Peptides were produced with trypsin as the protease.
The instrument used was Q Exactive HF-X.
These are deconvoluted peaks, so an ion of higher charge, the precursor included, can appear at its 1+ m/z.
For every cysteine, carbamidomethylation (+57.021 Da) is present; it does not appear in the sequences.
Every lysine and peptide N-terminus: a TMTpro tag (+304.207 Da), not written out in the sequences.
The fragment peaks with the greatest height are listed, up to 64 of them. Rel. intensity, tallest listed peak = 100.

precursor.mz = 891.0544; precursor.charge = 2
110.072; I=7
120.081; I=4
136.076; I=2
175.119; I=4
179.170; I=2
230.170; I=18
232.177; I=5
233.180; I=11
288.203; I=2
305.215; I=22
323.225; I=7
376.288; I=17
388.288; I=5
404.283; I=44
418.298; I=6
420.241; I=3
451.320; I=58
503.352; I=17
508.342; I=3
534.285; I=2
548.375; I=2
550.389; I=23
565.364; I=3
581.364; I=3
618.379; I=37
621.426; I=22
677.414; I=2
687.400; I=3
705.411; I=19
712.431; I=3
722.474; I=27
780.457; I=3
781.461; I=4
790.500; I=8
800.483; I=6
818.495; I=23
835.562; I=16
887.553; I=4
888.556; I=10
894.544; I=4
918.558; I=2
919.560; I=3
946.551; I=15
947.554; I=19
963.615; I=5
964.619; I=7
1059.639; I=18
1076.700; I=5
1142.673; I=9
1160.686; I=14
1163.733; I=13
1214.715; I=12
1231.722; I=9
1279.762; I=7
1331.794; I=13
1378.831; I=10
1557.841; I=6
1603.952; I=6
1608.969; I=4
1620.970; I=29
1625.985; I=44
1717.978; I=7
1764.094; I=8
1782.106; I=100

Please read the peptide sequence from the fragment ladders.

Neutral mass 1780.094 Da (precursor m/z 891.0544, 2+).

y-ion ladder, read starting at the C-terminus, from H2O plus a proton (19.018):
y1 451.320: +432.302 = K(+304.21)
y2 550.389: +99.069 = V
y3 621.426: +71.037 = A
y4 722.474: +101.048 = T
y5 835.562: +113.088 = L/I
y6 963.615: +128.053 = Q
y7 1076.700: +113.085 = L/I
y8 1163.733: +87.033 = S
Step from the final y ion to the whole peptide (MH+): 617.37 = an open gap

Reading the b ions from the N-terminus, with a proton (1.007) as the start:
b1 404.283: +403.276 = V with the terminal +304.21
b2 503.352: +99.069 = V
b3 618.379: +115.027 = D
b4 705.411: +87.032 = S
b5 818.495: +113.084 = L/I
b6 946.551: +128.056 = Q
b7 1059.639: +113.088 = L/I
b8 1160.686: +101.047 = T
b9 1231.722: +71.036 = A
The gap from the last b ion to the whole peptide (MH+, less water) is 531.37, which corresponds to maybe K(+304.21) + V; order not shown

This spectrum was matched to VVDSLQLTAVK, which has a computed mass of 1780.096 Da. The steps do not tell L from I, so the letters chosen there are not shown by the ladders.

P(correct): 0.99
Marked peaks:
cleaved tag 305.215
a1+ 376.288
b1+ 404.283
y1+ 451.320
b2+ 503.352
y2+ 550.389
b3+ 618.379
y3+ 621.426
a4+ 677.414
b4-H2O+ 687.400
b4+ 705.411
y4+ 722.474
a5+ 790.500
b5-H2O+ 800.483
b5+ 818.495
y5+ 835.562
a6+ 918.558
b6+ 946.551
y6+ 963.615
b7+ 1059.639
y7+ 1076.700
b8-H2O+ 1142.673
b8+ 1160.686
y8+ 1163.733
b9+ 1231.722